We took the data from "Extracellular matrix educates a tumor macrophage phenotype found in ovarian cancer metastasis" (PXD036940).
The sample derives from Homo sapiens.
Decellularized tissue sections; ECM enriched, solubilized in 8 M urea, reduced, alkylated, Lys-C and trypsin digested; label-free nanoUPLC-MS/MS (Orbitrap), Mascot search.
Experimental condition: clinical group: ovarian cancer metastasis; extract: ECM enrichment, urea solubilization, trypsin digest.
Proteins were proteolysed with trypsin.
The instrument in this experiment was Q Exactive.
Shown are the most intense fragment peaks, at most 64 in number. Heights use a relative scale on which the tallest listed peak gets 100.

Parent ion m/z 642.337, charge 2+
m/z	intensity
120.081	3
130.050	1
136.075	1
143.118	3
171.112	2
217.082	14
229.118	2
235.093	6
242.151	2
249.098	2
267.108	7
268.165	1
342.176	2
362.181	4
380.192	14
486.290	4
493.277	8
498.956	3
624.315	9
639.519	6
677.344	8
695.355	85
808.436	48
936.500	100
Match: EHLLMALAGIDT [0.99]
Modified residues: none | Monoisotopic mass: 1282.6591 Da | Matched intensity: 94% | Cleavages seen: 8 of 11
Peak identities: internal GI-CO 143.12, internal GI 171.11, y2-H2O+ 217.08, internal ID 229.12, y2+ 235.09, internal LAG 242.15, b2-H2O+ 249.10, b2+ 267.11, b3-H2O+ 362.18, b3+ 380.19, b4+ 493.28, b5+ 624.32, b6-H2O+ 677.34, b6+ 695.36, b7+ 808.44, b9+ 936.50